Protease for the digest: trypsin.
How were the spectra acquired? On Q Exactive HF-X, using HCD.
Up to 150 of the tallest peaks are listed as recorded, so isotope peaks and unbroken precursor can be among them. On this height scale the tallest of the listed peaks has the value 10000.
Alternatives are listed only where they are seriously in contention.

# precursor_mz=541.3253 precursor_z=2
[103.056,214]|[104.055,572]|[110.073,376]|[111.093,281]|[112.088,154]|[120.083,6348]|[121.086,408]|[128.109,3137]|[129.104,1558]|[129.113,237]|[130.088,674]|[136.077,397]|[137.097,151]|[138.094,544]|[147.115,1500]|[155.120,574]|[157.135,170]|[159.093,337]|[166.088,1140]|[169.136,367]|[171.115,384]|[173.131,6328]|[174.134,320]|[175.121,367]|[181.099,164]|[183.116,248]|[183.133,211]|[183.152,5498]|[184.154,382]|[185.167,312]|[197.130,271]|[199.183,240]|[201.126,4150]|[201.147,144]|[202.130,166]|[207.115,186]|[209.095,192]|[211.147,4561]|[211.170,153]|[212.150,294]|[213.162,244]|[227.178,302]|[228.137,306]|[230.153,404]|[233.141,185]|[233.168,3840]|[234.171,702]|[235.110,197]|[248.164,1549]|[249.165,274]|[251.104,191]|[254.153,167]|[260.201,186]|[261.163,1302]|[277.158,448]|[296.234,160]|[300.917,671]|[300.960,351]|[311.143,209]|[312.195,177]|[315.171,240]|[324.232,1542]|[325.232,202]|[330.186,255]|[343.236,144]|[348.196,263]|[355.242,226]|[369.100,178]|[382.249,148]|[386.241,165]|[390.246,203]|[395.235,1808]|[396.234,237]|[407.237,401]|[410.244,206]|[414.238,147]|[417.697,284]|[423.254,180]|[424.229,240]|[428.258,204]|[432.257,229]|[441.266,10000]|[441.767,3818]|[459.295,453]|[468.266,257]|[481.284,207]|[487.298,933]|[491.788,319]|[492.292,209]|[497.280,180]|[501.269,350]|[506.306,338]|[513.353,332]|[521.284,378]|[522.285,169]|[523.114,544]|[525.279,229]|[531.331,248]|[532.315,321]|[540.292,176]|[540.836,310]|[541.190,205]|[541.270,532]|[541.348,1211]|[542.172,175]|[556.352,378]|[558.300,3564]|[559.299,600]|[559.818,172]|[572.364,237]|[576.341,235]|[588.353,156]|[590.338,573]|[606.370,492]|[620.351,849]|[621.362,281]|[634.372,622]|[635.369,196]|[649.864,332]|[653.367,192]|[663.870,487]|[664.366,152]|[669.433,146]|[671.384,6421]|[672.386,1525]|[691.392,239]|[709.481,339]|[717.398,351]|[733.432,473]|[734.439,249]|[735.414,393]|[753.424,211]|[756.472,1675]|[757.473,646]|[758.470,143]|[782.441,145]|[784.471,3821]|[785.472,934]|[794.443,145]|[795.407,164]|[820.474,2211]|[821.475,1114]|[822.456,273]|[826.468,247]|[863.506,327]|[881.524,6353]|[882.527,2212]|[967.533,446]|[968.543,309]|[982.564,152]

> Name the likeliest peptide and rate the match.
VTPLIYFTK
Confidence: very strong
Competing matches: nothing close

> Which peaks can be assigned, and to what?
441.266 y7++ | 671.384 y5 | 881.524 y7 | 120.083 immonium F | 173.131 a2 | 183.152 int PL-CO | 211.147 int PL | 201.126 b2 | 784.471 y6 | 441.767 y7++ isotope | 558.300 y4 | 882.527 y7 isotope | 395.235 y3 | 129.104 y1-H2O | 248.164 y2 | 324.232 int PLI | 672.386 y5 isotope | 147.115 y1 | 785.472 y6 isotope | 487.298 int PLIY | 130.088 y1-NH3 | 634.372 int PLIYF | 559.299 y4 isotope | 277.158 int IY | 121.086 immonium F isotope | 230.153 y2-H2O | 136.077 immonium Y | 735.414 int PLIYFT | 184.154 int PL-CO isotope | 863.506 y7-H2O | 532.315 precursor-H2O++ | 174.134 a2 isotope | 491.788 y8++ | 227.178 int LI | 212.150 int PL isotope | 249.165 int IY-CO | 183.116 b2-H2O | 424.229 int IYF | 199.183 int LI-CO | 396.234 y3 isotope | 525.279 int IYFT | 432.257 y7-H2O++ | 492.292 y8++ isotope | 311.143 int YF | 390.246 int LIY | 653.367 y5-H2O | 312.195 int TPL | 540.292 y4-H2O | 202.130 b2 isotope | 982.564 y8
Probably co-isolated: LFSINVM(ox)LK (2+), giving 260.201 y2 | 261.163 b2 | 348.196 b3 | 407.237 y3 | 506.306 y4 | 620.351 y5 | 733.432 y6 | 820.474 y7